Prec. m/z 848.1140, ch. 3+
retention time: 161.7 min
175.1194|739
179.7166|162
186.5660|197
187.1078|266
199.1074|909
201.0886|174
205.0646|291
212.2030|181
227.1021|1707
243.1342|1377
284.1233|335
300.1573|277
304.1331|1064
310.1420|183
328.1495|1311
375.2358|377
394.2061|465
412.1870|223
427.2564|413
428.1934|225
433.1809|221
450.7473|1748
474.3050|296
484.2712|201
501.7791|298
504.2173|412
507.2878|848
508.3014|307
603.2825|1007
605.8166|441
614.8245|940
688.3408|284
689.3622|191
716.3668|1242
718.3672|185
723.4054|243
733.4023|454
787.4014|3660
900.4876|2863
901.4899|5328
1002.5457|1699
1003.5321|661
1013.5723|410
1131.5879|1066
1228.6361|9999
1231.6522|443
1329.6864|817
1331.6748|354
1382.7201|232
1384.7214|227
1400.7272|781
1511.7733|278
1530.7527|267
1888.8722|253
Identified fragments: y11 = 1228.6361, y8 = 901.4899, b8 = 787.4014, b9 = 900.4876, int PE = 227.1021, y9 = 1002.5457, int LE = 243.1342, int TPE = 328.1495, b7 = 716.3668, y10 = 1131.5879, b3 = 304.1331, b6 = 603.2825, y11++ = 614.8245, int TP = 199.1074, y12 = 1329.6864, y13 = 1400.7272, y1 = 175.1194, y7-NH3++ = 394.2061, y6 = 733.4023, y11-H2O++ = 605.8166, int ALLE = 427.2564, b5 = 504.2173, b10 = 1013.5723, y3 = 375.2358, y9++ = 501.7791, y4 = 474.3050, b2 = 205.0646, y14-H2O = 1511.7733, int VEA = 300.1573, int VS = 187.1078, b8-CH4SO = 723.4054, y13-H2O = 1382.7201, b4 = 433.1809, int TPE-H2O = 310.1420, int EA = 201.0886
Candidates:
- M(ox)GVEAVIALLEATPETPAC(cam)VVSLR [99%]
PTMs: oxidation on M1 and carbamidomethylation on C19
Formula: C110H188N28O36S2
Matched intensity: 85%
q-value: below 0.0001
Organism: Mus musculus
Neutral mass: 2541.320 Da
Residues the ladder does not order: M1-G2, P17-A18, C19-V20, S22-L23

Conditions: The sample comes from Mus musculus. Experimental condition: strain: Pkd1 flox/flox; Pax8rtTA; TetOCre; material: primary kidney cell culture; extract: anti-Anks3 immunoprecipitate, 75 kDa gel band. The protease used was trypsin. Recorded on Q Exactive Plus.